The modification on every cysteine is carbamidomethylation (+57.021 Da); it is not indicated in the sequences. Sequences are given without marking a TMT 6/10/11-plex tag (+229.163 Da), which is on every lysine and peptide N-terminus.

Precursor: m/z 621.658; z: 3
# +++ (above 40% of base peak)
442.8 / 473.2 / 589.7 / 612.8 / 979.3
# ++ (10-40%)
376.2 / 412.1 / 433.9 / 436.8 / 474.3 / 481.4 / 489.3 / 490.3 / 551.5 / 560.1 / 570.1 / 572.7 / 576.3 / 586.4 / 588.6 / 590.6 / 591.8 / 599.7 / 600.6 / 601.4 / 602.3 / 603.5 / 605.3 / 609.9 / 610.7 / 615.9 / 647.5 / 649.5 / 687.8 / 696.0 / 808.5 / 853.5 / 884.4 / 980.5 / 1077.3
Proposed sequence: METETSAPGEQPK - secure
Elemental formula: C73[13C]8H133N17[15N]2O28S | Calculated mass: 1861.9497 Da | Share of listed intensity explained: 43% | Cleavages seen: 4 of 12 | Protein match: Electrogenic sodium bicarbonate cotransporter 1 (SLC4A4, Q9Y6R1) | Location: 857-869 | Species: Homo sapiens | Neutral mass: 1861.952 Da | Stretches of unproven order: M1-E4, T5-A7, P8-Q11
Interpreted peaks: y1 at 376.2, y6²⁺ at 442.8, y2 at 473.2, y2 isotope at 474.3, b7-H2O²⁺ at 481.4, y9²⁺ at 572.7, precursor-H2O³⁺ at 615.9, b11²⁺ at 696.0, y6 at 884.4, b7 at 979.3, b7 isotope at 980.5

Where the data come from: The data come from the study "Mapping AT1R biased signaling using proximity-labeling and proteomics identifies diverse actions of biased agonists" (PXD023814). The sample was prepared from Homo sapiens. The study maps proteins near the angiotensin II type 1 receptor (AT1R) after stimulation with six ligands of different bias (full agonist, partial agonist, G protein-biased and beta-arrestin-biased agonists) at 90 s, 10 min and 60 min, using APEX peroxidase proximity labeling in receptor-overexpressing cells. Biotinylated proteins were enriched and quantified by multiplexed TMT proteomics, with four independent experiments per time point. Conditions of this sample: material: cells (streptavidin-enriched proximity-labeled proteins); genotype: doxycycline-inducible AT1R-APEX overexpression; extract: biotin-streptavidin enrichment; method: TMT multiplexed labeling, Orbitrap. Enzyme: trypsin. How were the ions fragmented? By CID. Fragment masses are of low resolution, good to about 0.5 m/z.